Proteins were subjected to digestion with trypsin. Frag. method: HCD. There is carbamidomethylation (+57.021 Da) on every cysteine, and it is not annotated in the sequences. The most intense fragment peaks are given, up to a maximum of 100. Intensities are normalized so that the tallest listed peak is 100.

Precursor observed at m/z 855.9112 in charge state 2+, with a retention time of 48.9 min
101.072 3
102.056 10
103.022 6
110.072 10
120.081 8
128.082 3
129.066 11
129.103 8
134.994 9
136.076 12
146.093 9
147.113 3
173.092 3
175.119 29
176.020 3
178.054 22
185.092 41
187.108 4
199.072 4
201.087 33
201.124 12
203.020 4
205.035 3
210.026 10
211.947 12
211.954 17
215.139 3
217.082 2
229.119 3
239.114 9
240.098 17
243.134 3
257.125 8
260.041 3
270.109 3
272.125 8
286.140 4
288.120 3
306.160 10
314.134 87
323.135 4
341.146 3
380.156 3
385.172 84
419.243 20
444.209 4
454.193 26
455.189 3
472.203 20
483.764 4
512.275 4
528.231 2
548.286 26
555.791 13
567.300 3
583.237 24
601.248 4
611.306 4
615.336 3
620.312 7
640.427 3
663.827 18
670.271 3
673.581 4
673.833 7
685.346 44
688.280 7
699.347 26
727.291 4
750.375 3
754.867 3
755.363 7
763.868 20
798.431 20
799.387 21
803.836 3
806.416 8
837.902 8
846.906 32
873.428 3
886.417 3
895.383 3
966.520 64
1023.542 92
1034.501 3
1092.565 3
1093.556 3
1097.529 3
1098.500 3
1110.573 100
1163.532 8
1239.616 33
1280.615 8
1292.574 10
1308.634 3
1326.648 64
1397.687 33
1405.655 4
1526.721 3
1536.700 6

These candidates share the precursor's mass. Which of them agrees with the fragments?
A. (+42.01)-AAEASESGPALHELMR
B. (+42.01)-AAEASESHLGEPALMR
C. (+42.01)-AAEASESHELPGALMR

A.

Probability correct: 0.99
Peak assignments:
175.119 → y1
306.160 → y2
419.243 → y3
548.286 → y4
685.346 → y5
798.431 → y6
966.520 → y8
483.764 → y8^2
1023.542 → y9
512.275 → y9^2
1110.573 → y10
555.791 → y10^2
1239.616 → y11
620.312 → y11^2
1326.648 → y12
663.827 → y12^2
1397.687 → y13
699.347 → y13^2
1526.721 → y14
763.868 → y14^2
799.387 → y15^2
185.092 → b2
314.134 → b3
385.172 → b4
472.203 → b5
601.248 → b6
688.280 → b7
1163.532 → b12
1292.574 → b13
1405.655 → b14
1536.700 → b15
1092.565 → y10-H2O
1093.556 → y10-NH3
611.306 → y11-H2O^2
1308.634 → y12-H2O
754.867 → y14-H2O^2
454.193 → b5-H2O
583.237 → b6-H2O
670.271 → b7-H2O
727.291 → b8-H2O
895.383 → b10-H2O
286.140 → a3
444.209 → a5
846.906 → precursor-H2O^2
173.092 → int AE-CO
199.072 → int SE-H2O
201.087 → int AE
215.139 → int EL-CO
217.082 → int SE
243.134 → int EL
270.109 → int EAS-H2O
272.125 → int AEA
288.120 → int EAS
102.056 → Imm-E
110.072 → Imm-H